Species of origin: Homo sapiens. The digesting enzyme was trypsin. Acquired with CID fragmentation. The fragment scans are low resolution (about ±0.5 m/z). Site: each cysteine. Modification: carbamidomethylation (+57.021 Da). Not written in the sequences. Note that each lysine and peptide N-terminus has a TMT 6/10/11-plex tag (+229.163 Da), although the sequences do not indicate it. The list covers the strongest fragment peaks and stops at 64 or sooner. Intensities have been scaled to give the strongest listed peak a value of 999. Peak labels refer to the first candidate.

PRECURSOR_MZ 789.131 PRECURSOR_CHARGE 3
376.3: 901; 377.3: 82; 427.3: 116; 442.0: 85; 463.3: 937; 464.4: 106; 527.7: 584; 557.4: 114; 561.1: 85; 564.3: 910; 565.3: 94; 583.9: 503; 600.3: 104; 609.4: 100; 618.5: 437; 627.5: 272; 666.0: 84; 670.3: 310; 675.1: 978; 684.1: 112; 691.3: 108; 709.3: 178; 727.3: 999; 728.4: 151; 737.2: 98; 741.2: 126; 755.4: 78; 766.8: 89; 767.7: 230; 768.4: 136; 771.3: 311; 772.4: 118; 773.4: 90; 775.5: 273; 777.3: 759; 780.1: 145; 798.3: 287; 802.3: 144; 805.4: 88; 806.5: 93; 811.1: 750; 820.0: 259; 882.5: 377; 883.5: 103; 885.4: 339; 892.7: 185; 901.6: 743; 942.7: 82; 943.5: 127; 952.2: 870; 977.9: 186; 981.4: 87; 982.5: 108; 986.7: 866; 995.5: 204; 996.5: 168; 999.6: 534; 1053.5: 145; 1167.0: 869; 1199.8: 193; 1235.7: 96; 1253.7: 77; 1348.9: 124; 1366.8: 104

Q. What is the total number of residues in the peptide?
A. The peptide is 18 residues long.

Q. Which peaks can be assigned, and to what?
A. 376.3 = y1, 377.3 = y1 iso1, 463.3 = y2, 464.4 = y2 iso1, 557.4 = b3, 564.3 = y3, 565.3 = y3 iso1, 583.9 = b9^2+, 600.3 = y9^2+, 618.5 = b10-18^2+, 627.5 = b10^2+, 670.3 = b4, 675.1 = b11-18^2+, 684.1 = b11^2+, 709.3 = y4-18, 727.3 = y4, 728.4 = y4 iso1, 741.2 = b12^2+, 755.4 = a5, 775.5 = b13-18^2+, 798.3 = y5, 811.1 = b14-18^2+, 820.0 = b14^2+, 882.5 = b6, 883.5 = b6 iso1, 885.4 = y6, 892.7 = b15-18^2+, 901.6 = b15^2+, 952.2 = b16^2+, 982.5 = y7-17, 986.7 = b17-18^2+, 995.5 = b17^2+, 999.6 = y7, 1053.5 = b8, 1199.8 = y9, 1253.7 = b10, 1366.8 = b11

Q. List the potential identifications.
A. {"VLDLIVNGISINSAYTSK": 0.99}

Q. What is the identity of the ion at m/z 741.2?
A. What appears at m/z 741.2 is b12^2+, namely the first 12 residues (VLDLIVNGISIN), charge 2+.